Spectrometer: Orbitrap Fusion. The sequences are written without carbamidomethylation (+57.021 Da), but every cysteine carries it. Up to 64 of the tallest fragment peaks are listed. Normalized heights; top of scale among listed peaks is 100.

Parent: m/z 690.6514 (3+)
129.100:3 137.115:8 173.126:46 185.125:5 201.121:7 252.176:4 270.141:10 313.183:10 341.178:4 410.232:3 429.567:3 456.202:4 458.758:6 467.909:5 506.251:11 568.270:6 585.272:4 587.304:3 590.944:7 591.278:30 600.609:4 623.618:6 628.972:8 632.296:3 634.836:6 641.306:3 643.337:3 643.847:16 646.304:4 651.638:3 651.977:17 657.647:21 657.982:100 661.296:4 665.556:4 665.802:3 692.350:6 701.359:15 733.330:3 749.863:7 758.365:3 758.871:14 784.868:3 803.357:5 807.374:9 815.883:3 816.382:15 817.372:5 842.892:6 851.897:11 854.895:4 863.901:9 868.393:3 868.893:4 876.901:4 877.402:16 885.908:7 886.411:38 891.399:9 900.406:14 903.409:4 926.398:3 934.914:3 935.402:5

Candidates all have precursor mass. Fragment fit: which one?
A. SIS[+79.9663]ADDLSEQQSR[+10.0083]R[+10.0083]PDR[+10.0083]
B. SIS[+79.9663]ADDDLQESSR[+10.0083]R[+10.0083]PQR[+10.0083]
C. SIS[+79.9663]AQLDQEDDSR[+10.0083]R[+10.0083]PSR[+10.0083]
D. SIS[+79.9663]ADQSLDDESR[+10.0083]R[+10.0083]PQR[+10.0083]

B, peptide SIS[+79.9663]ADDDLQESSR[+10.0083]R[+10.0083]PQR[+10.0083].

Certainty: 99%
Fragment ions: [(173.126, "a2"), (185.125, "y1"), (201.121, "b2"), (270.141, "b3-98"), (313.183, "y2"), (341.178, "b4-98"), (410.232, "y3"), (456.202, "b5-98"), (458.758, "y7(2+)"), (568.270, "y14(3+)"), (587.304, "y9(2+)"), (634.836, "y10-18(2+)"), (643.847, "y10(2+)"), (657.982, "prec-98(3+)"), (692.350, "y11-18(2+)"), (701.359, "y11(2+)"), (749.863, "y12-18(2+)"), (758.871, "y12(2+)"), (807.374, "y13-18(2+)"), (816.382, "y13(2+)"), (842.892, "y14-18(2+)"), (851.897, "y14(2+)"), (886.411, "y15-98(2+)"), (926.398, "y15-18(2+)"), (935.402, "y15(2+)")]